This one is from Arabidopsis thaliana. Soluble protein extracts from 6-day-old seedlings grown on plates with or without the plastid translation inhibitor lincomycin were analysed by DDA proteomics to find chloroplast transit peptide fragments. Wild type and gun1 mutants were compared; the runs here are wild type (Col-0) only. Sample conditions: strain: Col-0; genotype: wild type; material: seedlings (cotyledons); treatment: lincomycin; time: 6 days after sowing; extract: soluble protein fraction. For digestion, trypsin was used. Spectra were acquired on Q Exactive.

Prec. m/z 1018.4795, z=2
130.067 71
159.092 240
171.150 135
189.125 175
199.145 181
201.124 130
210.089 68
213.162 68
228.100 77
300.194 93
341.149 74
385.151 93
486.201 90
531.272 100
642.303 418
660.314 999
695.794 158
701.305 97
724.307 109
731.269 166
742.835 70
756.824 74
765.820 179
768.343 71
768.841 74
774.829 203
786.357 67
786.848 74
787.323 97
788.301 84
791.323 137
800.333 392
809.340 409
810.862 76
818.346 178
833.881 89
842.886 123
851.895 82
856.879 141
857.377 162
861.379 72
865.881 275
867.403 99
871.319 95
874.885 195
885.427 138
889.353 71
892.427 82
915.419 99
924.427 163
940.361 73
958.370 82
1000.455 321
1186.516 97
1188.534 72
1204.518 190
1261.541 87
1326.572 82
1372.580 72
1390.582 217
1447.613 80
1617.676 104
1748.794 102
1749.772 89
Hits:
- ESWTRPGADGM[Oxidation]GEGTSLVVA - 99%
Chemical formula: C85H134N24O32S | Calculated monoisotopic mass: 2034.9317 Da | Matched intensity: 65% | Cleavage: one end was not made by the enzyme | Stretches of unproven order: E1-R5, P6-A8, G10-M11, V19-A20
Fragment ions:
- 189.125: y2
- 660.314: b5
- 885.427: b8
- 1000.455: b9
- 1204.518: b11
- 1261.541: b12
- 1390.582: b13
- 695.794: b13^2+
- 1447.613: b14
- 724.307: b14^2+
- 774.829: b15^2+
- 818.346: b16^2+
- 874.885: b17^2+
- 924.427: b18^2+
- 385.151: b3-18
- 486.201: b4-18
- 642.303: b5-18
- 1186.516: b11-18
- 1372.580: b13-18
- 765.820: b15-18^2+
- 1617.676: b16-18
- 809.340: b16-18^2+
- 865.881: b17-18^2+
- 915.419: b18-18^2+
- 171.150: int. VV-28
- 199.145: int. VV
- 201.124: int. SL
- 213.162: int. LV
- 300.194: int. SLV
- 341.149: int. PGAD
- 531.272: int. SWTR
- 159.092: imm. W